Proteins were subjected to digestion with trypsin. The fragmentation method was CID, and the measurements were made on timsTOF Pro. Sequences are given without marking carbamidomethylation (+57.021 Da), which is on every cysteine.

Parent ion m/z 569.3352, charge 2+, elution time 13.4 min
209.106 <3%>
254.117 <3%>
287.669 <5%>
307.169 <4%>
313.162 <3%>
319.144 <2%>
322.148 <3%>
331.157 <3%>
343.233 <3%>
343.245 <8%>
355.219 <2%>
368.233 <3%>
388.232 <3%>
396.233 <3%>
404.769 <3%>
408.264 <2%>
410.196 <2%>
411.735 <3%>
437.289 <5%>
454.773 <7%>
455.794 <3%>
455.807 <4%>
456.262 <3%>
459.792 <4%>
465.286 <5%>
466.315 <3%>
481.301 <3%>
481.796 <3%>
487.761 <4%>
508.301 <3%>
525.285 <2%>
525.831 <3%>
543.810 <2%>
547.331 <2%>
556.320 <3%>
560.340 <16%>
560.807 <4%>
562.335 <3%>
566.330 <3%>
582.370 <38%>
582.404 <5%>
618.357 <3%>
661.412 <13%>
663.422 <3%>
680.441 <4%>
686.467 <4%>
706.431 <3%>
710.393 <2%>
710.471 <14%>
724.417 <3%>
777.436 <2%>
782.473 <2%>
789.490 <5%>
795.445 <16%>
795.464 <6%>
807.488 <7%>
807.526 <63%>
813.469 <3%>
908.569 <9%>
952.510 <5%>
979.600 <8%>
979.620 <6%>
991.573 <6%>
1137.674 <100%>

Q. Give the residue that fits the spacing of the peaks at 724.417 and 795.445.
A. The residue mass of alanine (A) is 71.037, which matches the gap of 71.028.

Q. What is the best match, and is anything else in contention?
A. SAATPKPAAPVK 0.99

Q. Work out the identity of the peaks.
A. b4 = 331.157; y3 = 343.233; KPAA internal = 368.233; b5-H2O = 410.196; y9²⁺ = 454.773; PKPAA internal = 465.286; y10-H2O²⁺ = 481.301; y10-NH3²⁺ = 481.796; b11-NH3²⁺ = 487.761; y11²⁺ = 525.831; b6 = 556.320; precursor-H2O²⁺ = 560.340; y6 = 582.370; y7 = 710.471; b8 = 724.417; b9-H2O = 777.436; b9 = 795.445; y8 = 807.526; y9 = 908.569; y10 = 979.600; b11 = 991.573; precursor = 1137.674

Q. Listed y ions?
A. y3, y6, y7, y8, y9, y10 and y11.

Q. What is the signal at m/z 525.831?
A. The ion observed at m/z 525.831 is y11²⁺. It represents the last 11 residues (AATPKPAAPVK), charge 2+.

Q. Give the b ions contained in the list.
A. b4, b6, b8, b9 and b11.

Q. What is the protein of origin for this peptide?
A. Histone H1.2 (At2g30620, P26569), residues 133 to 144; the same sequence is also encoded elsewhere (other genes: 2).